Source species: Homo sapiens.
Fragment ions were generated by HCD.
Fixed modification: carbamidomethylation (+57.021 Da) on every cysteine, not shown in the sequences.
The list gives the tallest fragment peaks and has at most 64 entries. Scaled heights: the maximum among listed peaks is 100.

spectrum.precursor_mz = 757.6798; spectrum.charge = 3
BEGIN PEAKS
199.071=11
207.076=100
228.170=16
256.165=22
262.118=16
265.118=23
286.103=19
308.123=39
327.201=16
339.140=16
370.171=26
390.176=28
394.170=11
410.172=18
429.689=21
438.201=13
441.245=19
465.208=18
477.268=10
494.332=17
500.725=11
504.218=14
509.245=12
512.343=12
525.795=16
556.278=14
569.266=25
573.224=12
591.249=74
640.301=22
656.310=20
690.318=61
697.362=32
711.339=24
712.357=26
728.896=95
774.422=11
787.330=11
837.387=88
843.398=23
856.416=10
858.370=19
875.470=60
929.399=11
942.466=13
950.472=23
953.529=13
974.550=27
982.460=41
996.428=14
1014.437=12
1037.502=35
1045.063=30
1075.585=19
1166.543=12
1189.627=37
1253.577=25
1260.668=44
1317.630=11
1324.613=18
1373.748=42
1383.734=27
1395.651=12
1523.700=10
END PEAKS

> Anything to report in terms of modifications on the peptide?
Yes, carbamylation on the N-terminus.

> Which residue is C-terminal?
Tyrosine [Y].

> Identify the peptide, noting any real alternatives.
(carb)-YTPSGQAGAAASESLFVSNHAY
Confidence: 99%

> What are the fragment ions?
- 390.18: y3
- 504.22: y4
- 591.25: y5
- 690.32: y6
- 837.39: y7
- 950.47: y8
- 1037.50: y9
- 1166.54: y10
- 1253.58: y11
- 1324.61: y12
- 1395.65: y13
- 1523.70: y15
- 982.46: y20^2
- 207.08: b1
- 308.12: b2
- 787.33: b8-18
- 858.37: b9-18
- 339.14: internal-SNH
- 370.17: internal-PSGQ

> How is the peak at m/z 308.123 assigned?
The ion at m/z 308.123 is b2, corresponding to the first 2 residues (YT), charge 1+.

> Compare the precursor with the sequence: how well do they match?
The computed m/z is 757.6819; the error is therefore -2.8 ppm.